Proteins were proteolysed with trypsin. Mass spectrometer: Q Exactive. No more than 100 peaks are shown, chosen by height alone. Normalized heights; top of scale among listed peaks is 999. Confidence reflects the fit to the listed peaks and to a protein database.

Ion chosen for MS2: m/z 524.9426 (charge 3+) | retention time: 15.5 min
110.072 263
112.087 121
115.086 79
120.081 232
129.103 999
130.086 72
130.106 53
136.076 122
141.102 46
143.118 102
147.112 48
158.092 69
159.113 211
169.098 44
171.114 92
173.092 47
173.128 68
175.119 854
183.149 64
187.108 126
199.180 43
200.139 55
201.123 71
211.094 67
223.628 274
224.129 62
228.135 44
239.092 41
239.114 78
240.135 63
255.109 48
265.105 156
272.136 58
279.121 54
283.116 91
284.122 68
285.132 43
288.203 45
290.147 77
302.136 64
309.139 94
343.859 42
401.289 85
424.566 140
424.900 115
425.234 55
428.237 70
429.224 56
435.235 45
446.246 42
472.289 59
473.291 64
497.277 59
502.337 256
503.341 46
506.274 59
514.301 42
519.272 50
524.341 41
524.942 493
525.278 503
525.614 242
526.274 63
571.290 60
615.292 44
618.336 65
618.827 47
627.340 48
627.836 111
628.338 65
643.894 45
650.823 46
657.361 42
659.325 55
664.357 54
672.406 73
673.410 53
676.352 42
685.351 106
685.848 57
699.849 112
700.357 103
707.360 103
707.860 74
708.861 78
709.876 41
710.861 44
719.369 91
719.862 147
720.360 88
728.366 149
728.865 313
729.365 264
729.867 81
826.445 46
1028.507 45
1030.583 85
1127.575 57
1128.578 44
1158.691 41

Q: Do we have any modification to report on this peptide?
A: Modifications to report: none.

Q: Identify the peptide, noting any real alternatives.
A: VSDLERQLADRDR
Match probability: 0.99

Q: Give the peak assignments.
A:
mz,ion
112.087,immonium R-NH3
158.092,y1-NH3
159.113,a2
169.098,b2-H2O
175.119,y1
187.108,b2
223.628,y3^2+
224.129,y3^2+ isotope
272.136,y2-H2O
290.147,y2
302.136,b3
424.566,y10^3+
424.900,y10^3+ isotope
425.234,y10^3+ 2nd isotope
428.237,y3-H2O
429.224,y3-NH3
446.246,y3
506.274,y8-H2O^2+
519.272,precursor-NH3^3+
524.942,precursor^3+
525.278,precursor^3+ isotope
525.614,precursor^3+ 2nd isotope
571.290,y9-NH3^2+
615.292,y5-NH3
627.340,y10-H2O^2+
627.836,y10-NH3^2+
628.338,y10-NH3^2+ isotope
685.351,y11-NH3^2+
685.848,y11-NH3^2+ isotope
699.849,b12^2+
728.366,y6-NH3
728.865,y12-NH3^2+
729.365,y12-NH3^2+ isotope
729.867,y12-NH3^2+ 2nd isotope
1127.575,b10
1128.578,b10 isotope